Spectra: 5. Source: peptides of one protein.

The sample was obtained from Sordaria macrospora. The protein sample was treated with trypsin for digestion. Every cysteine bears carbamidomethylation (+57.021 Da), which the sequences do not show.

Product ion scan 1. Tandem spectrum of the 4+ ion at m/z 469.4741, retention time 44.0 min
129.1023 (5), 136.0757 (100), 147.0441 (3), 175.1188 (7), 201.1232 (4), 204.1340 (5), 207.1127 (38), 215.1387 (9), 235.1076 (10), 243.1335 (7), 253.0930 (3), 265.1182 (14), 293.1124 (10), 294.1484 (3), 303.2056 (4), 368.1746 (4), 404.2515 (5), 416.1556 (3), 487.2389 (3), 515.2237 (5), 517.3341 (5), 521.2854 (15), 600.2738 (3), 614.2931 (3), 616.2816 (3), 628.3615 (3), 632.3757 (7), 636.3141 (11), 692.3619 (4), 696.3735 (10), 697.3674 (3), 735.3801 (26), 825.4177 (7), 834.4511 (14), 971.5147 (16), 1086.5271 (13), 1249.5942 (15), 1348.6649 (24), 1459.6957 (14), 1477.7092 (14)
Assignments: 175.1188 -> y1 +R | 521.2854 -> y4 +SMK | 636.3141 -> y5 +D | 735.3801 -> y6 +V | 834.4511 -> y7 +V | 971.5147 -> y8 +H | 1086.5271 -> y9 +D | 1249.5942 -> y10 +Y | 1348.6649 -> y11 +V | 1477.7092 -> y12 +E | 235.1076 -> b2 +YA | 1459.6957 -> y12-H2O | 207.1127 -> a2 | 253.0930 -> internal DH | 265.1182 -> internal YE-CO | 293.1124 -> internal YE | 416.1556 -> internal YDH | 515.2237 -> internal VYDH | 136.0757 -> imm. Y
Peptide candidates: {"YAYEVYDHVVDSMKR": "99%"}

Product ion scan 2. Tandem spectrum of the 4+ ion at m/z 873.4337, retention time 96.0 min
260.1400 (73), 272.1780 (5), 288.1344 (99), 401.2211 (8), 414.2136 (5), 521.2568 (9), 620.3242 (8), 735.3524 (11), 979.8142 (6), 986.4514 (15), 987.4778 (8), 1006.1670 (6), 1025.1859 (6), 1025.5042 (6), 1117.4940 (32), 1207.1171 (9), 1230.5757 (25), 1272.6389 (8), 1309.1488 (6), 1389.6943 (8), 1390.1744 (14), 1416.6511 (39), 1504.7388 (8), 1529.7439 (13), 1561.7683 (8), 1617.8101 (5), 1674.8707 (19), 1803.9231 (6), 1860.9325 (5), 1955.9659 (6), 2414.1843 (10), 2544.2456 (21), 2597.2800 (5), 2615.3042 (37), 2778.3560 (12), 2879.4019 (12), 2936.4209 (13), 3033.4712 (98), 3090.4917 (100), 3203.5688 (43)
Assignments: 521.2568 -> y5 | 620.3242 -> y6 +V | 735.3524 -> y7 +D | 986.4514 -> y9 +NH | 1117.4940 -> y10 +M | 1230.5757 -> y11 +I | 1416.6511 -> y12 +W | 1529.7439 -> y13 +I | 1955.9659 -> y17 | 1207.1171 -> y21^2 | 2544.2456 -> y22 +M | 1272.6389 -> y22^2 | 2615.3042 -> y23 +A | 2778.3560 -> y24 +Y | 1389.6943 -> y24^2 | 2879.4019 -> y25 +T | 2936.4209 -> y26 +G | 3033.4712 -> y27 +P | 3090.4917 -> y28 +G | 3203.5688 -> y29 +L | 288.1344 -> b2 +TW | 401.2211 -> b3 +L | 2597.2800 -> y23-H2O | 260.1400 -> a2
Peptide candidates: {"TWLGPGTYAMSLTRPDTIIWIMNHDVTGSEK": "99%"}

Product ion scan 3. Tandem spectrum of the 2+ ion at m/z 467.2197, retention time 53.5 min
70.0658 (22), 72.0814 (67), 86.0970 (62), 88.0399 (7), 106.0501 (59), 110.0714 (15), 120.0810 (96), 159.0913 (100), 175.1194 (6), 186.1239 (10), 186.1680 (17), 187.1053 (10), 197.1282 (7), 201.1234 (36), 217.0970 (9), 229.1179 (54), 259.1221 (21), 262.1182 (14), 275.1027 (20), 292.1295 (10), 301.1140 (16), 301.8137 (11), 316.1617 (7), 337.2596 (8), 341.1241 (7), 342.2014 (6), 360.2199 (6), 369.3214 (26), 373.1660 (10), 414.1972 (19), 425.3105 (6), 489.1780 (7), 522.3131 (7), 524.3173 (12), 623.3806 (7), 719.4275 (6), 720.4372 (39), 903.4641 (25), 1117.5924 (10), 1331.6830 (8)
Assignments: 106.0501 -> y1 +S | 292.1295 -> y2 +W | 229.1179 -> b2 +VE | 342.2014 -> b3 +L | 88.0399 -> y1-H2O | 201.1234 -> a2 | 301.1140 -> internal GAGD | 72.0814 -> imm. V | 86.0970 -> imm. L/I | 159.0913 -> imm. W
Peptide candidates: {"VELGAGDWS": "95%"}

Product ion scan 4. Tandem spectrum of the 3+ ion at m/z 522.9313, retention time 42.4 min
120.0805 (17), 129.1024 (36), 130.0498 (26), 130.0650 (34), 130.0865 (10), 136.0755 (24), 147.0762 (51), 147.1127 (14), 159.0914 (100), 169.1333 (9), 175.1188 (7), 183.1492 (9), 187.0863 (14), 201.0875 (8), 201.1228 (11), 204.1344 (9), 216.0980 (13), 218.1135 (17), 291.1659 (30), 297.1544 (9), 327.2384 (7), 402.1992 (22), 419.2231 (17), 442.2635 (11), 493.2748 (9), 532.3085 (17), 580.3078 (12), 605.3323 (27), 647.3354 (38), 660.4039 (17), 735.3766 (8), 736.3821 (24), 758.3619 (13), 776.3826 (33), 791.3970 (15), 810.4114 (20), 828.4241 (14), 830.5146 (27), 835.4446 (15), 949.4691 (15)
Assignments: 147.1127 -> y1 +K | 204.1344 -> y2 +G | 291.1659 -> y3 +S | 419.2231 -> y4 +Q | 532.3085 -> y5 +I | 647.3354 -> y6 +D | 776.3826 -> y7 +E | 327.2384 -> b3 +KVV | 442.2635 -> b4 +D | 605.3323 -> b5 +Y | 129.1024 -> y1-H2O | 130.0865 -> y1-NH3 | 402.1992 -> y4-NH3 | 758.3619 -> y7-H2O | 216.0980 -> internal QS | 136.0755 -> imm. Y | 159.0914 -> imm. W
Peptide candidates: {"KVVDYWEDIQSGK": "99%"}

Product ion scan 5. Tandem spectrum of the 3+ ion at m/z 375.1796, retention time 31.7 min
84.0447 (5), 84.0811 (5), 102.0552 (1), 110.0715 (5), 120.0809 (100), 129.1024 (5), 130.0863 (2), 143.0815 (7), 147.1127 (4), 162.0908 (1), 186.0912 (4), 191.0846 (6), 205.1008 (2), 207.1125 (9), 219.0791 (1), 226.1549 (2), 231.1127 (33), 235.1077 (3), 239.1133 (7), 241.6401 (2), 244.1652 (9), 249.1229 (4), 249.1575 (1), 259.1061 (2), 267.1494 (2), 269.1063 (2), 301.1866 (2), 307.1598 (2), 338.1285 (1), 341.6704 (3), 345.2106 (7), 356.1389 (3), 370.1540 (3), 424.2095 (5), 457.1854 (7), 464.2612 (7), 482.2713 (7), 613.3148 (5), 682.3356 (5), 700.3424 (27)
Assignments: 147.1127 -> y1 +K | 244.1652 -> y2 +P | 345.2106 -> y3 +T | 482.2713 -> y4 +H | 241.6401 -> y4^2 | 613.3148 -> y5 +M | 307.1598 -> y5^2 | 700.3424 -> y6 +S | 424.2095 -> y7^2 +F | 129.1024 -> y1-H2O | 130.0863 -> y1-NH3 | 226.1549 -> y2-H2O | 464.2612 -> y4-H2O | 682.3356 -> y6-H2O | 341.6704 -> y6-H2O^2 | 259.1061 -> b2-H2O | 102.0552 -> a1 | 249.1229 -> a2 | 191.0846 -> internal SM-CO | 207.1125 -> internal FS-CO | 219.0791 -> internal SM | 235.1077 -> internal FS | 239.1133 -> internal HT | 269.1063 -> internal MH | 338.1285 -> internal SMH-H2O | 356.1389 -> internal SMH | 370.1540 -> internal MHT | 457.1854 -> internal SMHT | 84.0447 -> imm. E-H2O | 84.0811 -> imm. K-NH3 | 110.0715 -> imm. H | 120.0809 -> imm. F
Peptide candidates: {"EFFSMHTPK": "99%"}

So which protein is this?
Uncharacterized protein (SMACR_07760, A0A8S8ZPT6).

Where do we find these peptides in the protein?
KVVDYWEDIQSGK (151-163), EFFSMHTPK (224-232), TWLGPGTYAMSLTRPDTIIWIMNHDVTGSEK (243-273), YAYEVYDHVVDSMKR (434-448), VELGAGDWS (486-494).

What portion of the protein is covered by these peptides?
16%, that is 77 of 494 residues.